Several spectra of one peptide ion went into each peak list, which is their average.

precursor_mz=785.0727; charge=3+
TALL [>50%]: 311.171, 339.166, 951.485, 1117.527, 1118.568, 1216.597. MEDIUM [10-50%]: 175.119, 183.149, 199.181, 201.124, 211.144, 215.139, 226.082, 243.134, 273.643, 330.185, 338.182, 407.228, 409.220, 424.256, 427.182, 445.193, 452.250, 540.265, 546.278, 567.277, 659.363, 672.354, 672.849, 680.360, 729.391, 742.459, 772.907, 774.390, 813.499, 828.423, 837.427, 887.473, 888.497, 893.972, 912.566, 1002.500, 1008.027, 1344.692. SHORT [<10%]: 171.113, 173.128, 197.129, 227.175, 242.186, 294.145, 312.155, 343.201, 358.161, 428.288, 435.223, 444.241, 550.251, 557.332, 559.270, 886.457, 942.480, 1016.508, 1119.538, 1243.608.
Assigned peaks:
y_1 175.119
y_2 338.182
y_3 409.220
y_4 546.278
y_4++ 273.643
y_5 659.363
y_5++ 330.185
y_6 774.390
y_7 887.473
y_7++ 444.241
y_8 1002.500
y_9 1117.527
y_9++ 559.270
y_10 1216.597
y_11 1344.692
y_11++ 672.849
y_12++ 729.391
y_13++ 772.907
y_14++ 837.427
y_15++ 893.972
y_16++ 951.485
y_17++ 1008.027
y_17+++ 672.354
b_2 226.082
b_3 339.166
b_4 452.250
b_5 567.277
b_6 680.360
y_14-H2O++ 828.423
y_16-H2O++ 942.480
b_4-NH3 435.223
b_5-NH3 550.251
a_3 311.171
a_4 424.256
internal SL-CO 173.128
internal LL-CO 199.181
internal SL 201.124
internal IE-CO 215.139
internal LL 227.175
internal LK 242.186
internal IE 243.134
internal KVD 343.201
internal DIE 358.161
internal SLKV 428.288
internal DIES 445.193
Call: Q[-17.0265]NLLDIESLKVDDLDIHAYR, probability 0.99
Modified residues: cyclisation to pyroglutamate on Q1
Calculated monoisotopic mass: 2352.1961 Da
Share of listed intensity explained: 78%
Bonds covered: 18 of 19

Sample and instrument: The sample analysed here came from Escherichia coli. Fragment ions were generated by HCD.